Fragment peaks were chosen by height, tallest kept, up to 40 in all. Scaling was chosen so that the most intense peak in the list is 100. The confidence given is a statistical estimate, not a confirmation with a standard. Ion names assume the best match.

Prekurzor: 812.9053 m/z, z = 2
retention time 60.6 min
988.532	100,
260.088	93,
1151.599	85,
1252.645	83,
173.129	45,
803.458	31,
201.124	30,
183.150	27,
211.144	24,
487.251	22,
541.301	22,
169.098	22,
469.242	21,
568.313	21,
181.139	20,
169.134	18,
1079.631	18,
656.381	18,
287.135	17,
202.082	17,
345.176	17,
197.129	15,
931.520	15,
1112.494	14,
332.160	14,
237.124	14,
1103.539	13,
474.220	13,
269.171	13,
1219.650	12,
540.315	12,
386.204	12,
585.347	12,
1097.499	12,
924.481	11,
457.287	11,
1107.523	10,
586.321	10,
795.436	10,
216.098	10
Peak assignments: {"y1 +R[Label:13C(6)]": 181.139, "y3 +LY": 457.287, "y4 +Q": 585.347, "y5 +A": 656.381, "y6 +F": 803.458, "y7 +Q": 931.520, "y8 +G": 988.532, "y9 +Y": 1151.599, "y10 +T": 1252.645, "b3 +SGD": 260.088, "b5 +IT": 474.220, "y4-NH3": 568.313}
Top hit: SGDITYGQFAQLYR[Label:13C(6)] - 99%
Modifications: a heavy SILAC label on R14
Molecular formula: C67[13C]6H107N19O23
Mass error: -1.7 ppm
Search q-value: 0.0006
Organism: Homo sapiens
Precursor neutral mass: 1623.796 Da
Residues the ladder does not order: S1-D3, L12-Y13

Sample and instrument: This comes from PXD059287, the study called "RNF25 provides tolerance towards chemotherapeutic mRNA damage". Biological source: Homo sapiens. The study asks how cells tolerate RNA damage caused by the chemotherapeutic nucleoside analogue azacytidine, and identifies RNF25 as a resistance factor and GCN1/GCN2 as mediators of the integrated stress response. Triple-SILAC-labelled HAP1 cells of different genotypes (control AAVS, RNF25, GCN1 or GCN2 knockout) were treated with cytidine or azacytidine for 4 hours. Labels were pooled, and ubiquitylome (diGly) and phosphoproteome enrichments were analysed. Sample details: strain: HAP1; material: cells; dose: 5 µM; time: 4 hours; extract: diGly (ubiquitin remnant) peptide enrichment. Proteins were cut into peptides with trypsin. Setup: Q Exactive Plus, HCD.